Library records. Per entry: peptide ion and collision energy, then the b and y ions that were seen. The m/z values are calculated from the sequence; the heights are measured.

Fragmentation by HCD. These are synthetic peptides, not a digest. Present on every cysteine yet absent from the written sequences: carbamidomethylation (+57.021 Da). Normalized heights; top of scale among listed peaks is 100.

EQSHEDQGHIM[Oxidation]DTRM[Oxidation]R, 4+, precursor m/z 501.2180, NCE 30
175.119, 2 (y1); 258.108, 3 (b2)
290.155, 100 (y4²⁺); 364.508, 2 (y8³⁺)
421.186, 4 (y6²⁺); 426.201, 3 (y10³⁺)
477.728, 5 (y7²⁺); 524.708, 3 (b9²⁺)
546.258, 2 (y8²⁺); 553.244, 4 (y13³⁺)
574.769, 2 (y9²⁺); 582.255, 14 (y14³⁺)
712.281, 8 (b12²⁺); 726.269, 3 (b6)
760.833, 5 (y12²⁺)

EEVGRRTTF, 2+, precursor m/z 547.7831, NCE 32
166.086, 31 (y1); 259.092, 45 (b2)
267.134, 14 (y2); 358.161, 3 (b3)
364.196, 14 (b6²⁺); 414.720, 7 (b7²⁺)
418.741, 100 (y7²⁺); 465.244, 48 (b8²⁺)
483.262, 59 (y8²⁺); 524.283, 14 (y4)

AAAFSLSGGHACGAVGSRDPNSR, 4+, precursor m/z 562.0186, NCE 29
143.081, 39 (b2); 175.119, 1 (y1)
214.119, 23 (b3); 361.187, 2 (b4)
416.207, 1 (y7²⁺); 444.718, 1 (y8²⁺)
473.247, 27 (y4); 495.232, 9 (y14³⁺)
514.239, 3 (y15³⁺); 533.246, 18 (y16³⁺)
558.281, 6 (y11²⁺); 561.303, 13 (b6)
562.257, 88 (y17³⁺); 588.274, 2 (y5)
599.952, 39 (y18³⁺); 628.963, 100 (y19³⁺)
638.297, 10 (y12²⁺); 673.815, 19 (y13²⁺)
677.985, 48 (y20³⁺); 701.664, 35 (y21³⁺)
707.830, 3 (b16²⁺); 725.343, 4 (y22³⁺)
742.345, 11 (y14²⁺); 744.375, 2 (y6)
770.855, 9 (y15²⁺); 799.366, 19 (y16²⁺)
842.882, 36 (y17²⁺); 899.437, 6 (b10)
942.940, 10 (y19²⁺)

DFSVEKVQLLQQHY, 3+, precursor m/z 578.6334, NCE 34
182.081, 11 (y1); 263.103, 68 (b2)
319.140, 100 (y2); 350.135, 21 (b3)
447.199, 21 (y3); 575.257, 37 (y4)
578.827, 37 (y9²⁺); 643.349, 37 (y10²⁺)
688.341, 53 (y5); 692.883, 16 (y11²⁺)
736.399, 68 (y12²⁺); 801.425, 42 (y6)
805.409, 5 (b7); 929.484, 32 (y7)
933.468, 5 (b8); 1028.552, 42 (y8)
1156.647, 11 (y9); 1285.690, 5 (y10)

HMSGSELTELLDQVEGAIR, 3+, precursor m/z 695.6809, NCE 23
175.119, 36 (y1); 288.203, 18 (y2)
359.240, 7 (y3); 416.262, 50 (y4)
422.187, 11 (b8²⁺); 444.233, 7 (y8²⁺)
486.708, 21 (b9²⁺); 500.775, 11 (y9²⁺)
543.250, 75 (b10²⁺); 545.304, 75 (y5)
557.317, 7 (y10²⁺); 599.792, 43 (b11²⁺)
629.235, 4 (b6); 644.373, 43 (y6)
657.306, 14 (b12²⁺); 672.362, 4 (y12²⁺)
721.335, 18 (b13²⁺); 742.319, 18 (b7)
770.869, 36 (b14²⁺); 772.431, 36 (y7)
835.391, 11 (b15²⁺); 843.367, 11 (b8)
887.458, 100 (y8); 899.420, 11 (b17²⁺)
972.409, 57 (b9); 1000.542, 36 (y9)
1085.493, 39 (b10); 1113.626, 11 (y10)
1198.577, 14 (b11)

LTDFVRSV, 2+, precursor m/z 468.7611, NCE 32
118.086, 4 (y1); 205.118, 3 (y2)
215.139, 17 (b2); 330.166, 3 (b3)
361.219, 10 (y3); 460.288, 18 (y4)
607.356, 49 (y5); 722.383, 100 (y6)
732.404, 1 (b6); 819.436, 2 (b7)
823.431, 59 (y7)

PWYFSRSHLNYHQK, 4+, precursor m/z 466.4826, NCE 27
147.113, 56 (y1); 275.171, 16 (y2)
284.139, 45 (b2); 288.150, 8 (y4²⁺)
345.172, 33 (y5²⁺); 354.503, 8 (b8³⁺)
392.198, 7 (b9³⁺); 401.714, 22 (y6²⁺)
412.230, 21 (y3); 430.212, 18 (b10³⁺)
447.203, 7 (b3); 462.722, 40 (b7²⁺)
472.909, 13 (y11³⁺); 527.264, 100 (y12³⁺)
530.253, 11 (b12³⁺); 531.251, 60 (b8²⁺)
572.939, 15 (b13³⁺); 575.294, 30 (y4)
587.793, 6 (b9²⁺); 589.290, 86 (y13³⁺)
591.810, 6 (y9²⁺); 635.326, 28 (y10²⁺)
644.815, 29 (b10²⁺); 708.860, 76 (y11²⁺)
726.346, 40 (b11²⁺); 790.392, 39 (y12²⁺)
802.421, 10 (y6)

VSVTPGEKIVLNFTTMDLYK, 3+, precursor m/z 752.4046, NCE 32
147.113, 23 (y1); 187.108, 51 (b2)
286.176, 9 (b3); 310.176, 31 (y2)
387.224, 38 (b4); 423.260, 19 (y3)
538.287, 16 (y4); 669.328, 20 (y5)
670.341, 8 (b7); 743.419, 3 (b14²⁺)
770.375, 38 (y6); 793.437, 10 (y13²⁺)
793.943, 8 (b15²⁺); 798.436, 5 (b8)
857.958, 3 (y14²⁺); 871.423, 51 (y7)
886.469, 8 (y15²⁺); 911.520, 14 (b9)
934.995, 100 (y16²⁺); 985.519, 34 (y17²⁺)
1010.588, 12 (b10); 1018.491, 33 (y8)
1035.053, 5 (y18²⁺); 1078.569, 16 (y19²⁺)
1132.534, 34 (y9); 1237.715, 3 (b12)
1245.618, 36 (y10); 1344.687, 32 (y11)
1457.771, 13 (y12); 1585.866, 3 (y13)

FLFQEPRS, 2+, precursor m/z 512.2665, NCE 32
261.160, 23 (b2); 359.204, 39 (y3)
382.190, 3 (y6²⁺); 408.228, 2 (b3)
488.246, 19 (y4); 616.305, 39 (y5)
763.373, 100 (y6); 876.457, 15 (y7)